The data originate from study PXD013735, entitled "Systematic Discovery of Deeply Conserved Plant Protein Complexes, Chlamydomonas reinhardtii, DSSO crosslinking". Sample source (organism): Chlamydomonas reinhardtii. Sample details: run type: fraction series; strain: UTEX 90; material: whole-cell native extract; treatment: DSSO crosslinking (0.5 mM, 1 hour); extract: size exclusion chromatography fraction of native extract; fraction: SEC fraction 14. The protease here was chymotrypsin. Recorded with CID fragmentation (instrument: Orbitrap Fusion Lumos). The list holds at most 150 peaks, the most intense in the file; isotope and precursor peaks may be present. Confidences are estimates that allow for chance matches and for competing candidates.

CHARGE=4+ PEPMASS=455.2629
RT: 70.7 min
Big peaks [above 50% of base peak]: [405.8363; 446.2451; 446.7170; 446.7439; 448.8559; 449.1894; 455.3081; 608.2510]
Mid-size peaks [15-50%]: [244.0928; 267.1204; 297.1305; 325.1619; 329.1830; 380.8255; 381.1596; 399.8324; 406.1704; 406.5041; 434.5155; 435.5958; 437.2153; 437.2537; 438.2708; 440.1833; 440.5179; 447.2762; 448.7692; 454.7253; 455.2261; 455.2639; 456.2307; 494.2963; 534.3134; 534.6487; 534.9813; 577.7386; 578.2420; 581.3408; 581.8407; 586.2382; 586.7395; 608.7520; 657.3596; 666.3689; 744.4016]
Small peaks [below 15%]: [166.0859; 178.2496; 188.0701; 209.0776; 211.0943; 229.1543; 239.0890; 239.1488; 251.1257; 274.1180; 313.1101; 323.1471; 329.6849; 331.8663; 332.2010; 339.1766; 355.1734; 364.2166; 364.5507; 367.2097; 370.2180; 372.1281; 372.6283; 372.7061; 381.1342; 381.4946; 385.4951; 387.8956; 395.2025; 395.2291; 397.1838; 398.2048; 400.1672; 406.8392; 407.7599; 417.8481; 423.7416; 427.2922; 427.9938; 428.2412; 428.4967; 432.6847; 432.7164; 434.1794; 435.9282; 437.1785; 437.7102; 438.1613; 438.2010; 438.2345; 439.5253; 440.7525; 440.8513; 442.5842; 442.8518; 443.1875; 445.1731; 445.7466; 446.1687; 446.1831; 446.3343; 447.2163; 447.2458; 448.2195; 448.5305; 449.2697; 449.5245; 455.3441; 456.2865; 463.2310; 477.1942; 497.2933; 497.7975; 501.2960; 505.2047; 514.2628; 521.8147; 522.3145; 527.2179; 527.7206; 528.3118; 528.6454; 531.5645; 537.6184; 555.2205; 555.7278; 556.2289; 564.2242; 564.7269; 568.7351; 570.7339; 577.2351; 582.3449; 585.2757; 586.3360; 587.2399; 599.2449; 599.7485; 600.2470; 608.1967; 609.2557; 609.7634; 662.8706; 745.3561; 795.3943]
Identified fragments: 166.0859 y1 +F, 395.2291 y3 +KT, 494.2963 y4 +V, 657.3596 y5 +Y, 329.1830 y5²⁺, 435.5958 y11³⁺, 514.2628 b4, 448.7692 b7²⁺ +LRI, 497.2933 b8²⁺ +P, 331.8663 b8³⁺, 364.2166 b9³⁺ +P, 581.3408 b10²⁺ +A, 387.8956 b10³⁺, 662.8706 b11²⁺ +Y, 455.2639 precursor⁴⁺, 329.6849 y5²⁺ M+1, 332.2010 b8³⁺ M+1, 364.5507 b9³⁺ M+1, 435.9282 y11³⁺ M+1, 449.2697 b7²⁺ M+1, 497.7975 b8²⁺ M+1, 581.8407 b10²⁺ M+1, 582.3449 b10²⁺ M+2
Candidate: RLEDLRIPPAYVKTF
Confidence: probable, 90%
PTMs: none
Cleavages seen: 8 of 14
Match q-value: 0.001
Protein: Ribulose bisphosphate carboxylase large chain (rbcL, P00877)
Protein's organism: Chlamydomonas reinhardtii